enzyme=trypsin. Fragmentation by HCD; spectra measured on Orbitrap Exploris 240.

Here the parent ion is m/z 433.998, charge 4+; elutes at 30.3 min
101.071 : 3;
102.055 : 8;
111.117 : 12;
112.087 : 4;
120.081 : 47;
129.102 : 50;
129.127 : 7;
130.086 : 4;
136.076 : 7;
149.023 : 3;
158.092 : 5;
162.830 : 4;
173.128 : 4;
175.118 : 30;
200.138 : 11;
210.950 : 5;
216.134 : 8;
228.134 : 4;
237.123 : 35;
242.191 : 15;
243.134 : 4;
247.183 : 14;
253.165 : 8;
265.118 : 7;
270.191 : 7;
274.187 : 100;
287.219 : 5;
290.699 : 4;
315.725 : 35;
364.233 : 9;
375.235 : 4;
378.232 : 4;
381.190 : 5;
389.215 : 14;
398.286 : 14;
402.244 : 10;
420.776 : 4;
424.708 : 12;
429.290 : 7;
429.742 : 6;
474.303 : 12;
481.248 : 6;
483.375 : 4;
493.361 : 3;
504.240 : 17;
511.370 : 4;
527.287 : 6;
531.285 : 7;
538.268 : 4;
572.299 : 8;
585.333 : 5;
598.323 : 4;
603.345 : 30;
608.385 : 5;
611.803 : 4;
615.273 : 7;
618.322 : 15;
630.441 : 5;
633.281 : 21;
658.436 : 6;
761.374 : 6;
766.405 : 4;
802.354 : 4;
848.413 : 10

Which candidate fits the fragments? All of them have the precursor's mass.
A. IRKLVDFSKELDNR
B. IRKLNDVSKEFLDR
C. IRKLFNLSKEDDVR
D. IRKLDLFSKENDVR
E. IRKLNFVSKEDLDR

Option C, IRKLFNLSKEDDVR.

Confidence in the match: 99%
Peak annotations: 102.055 -> immonium E; 112.087 -> immonium R-NH3; 120.081 -> immonium F; 158.092 -> y1-NH3; 175.118 -> y1; 200.138 -> internal NL-CO; 216.134 -> internal SK; 228.134 -> internal NL; 247.183 -> b4-H2O++; 253.165 -> b2-NH3; 270.191 -> b2; 274.187 -> y2; 378.232 -> b6-NH3++; 381.190 -> y6++; 389.215 -> y3; 398.286 -> b3; 424.708 -> y7++; 429.742 -> parent-NH3++++; 481.248 -> y8++; 483.375 -> a4; 493.361 -> b4-H2O; 504.240 -> y4; 511.370 -> b4; 538.268 -> y9++; 611.803 -> y10++; 615.273 -> y5-H2O; 630.441 -> a5; 633.281 -> y5; 658.436 -> b5; 761.374 -> y6; 848.413 -> y7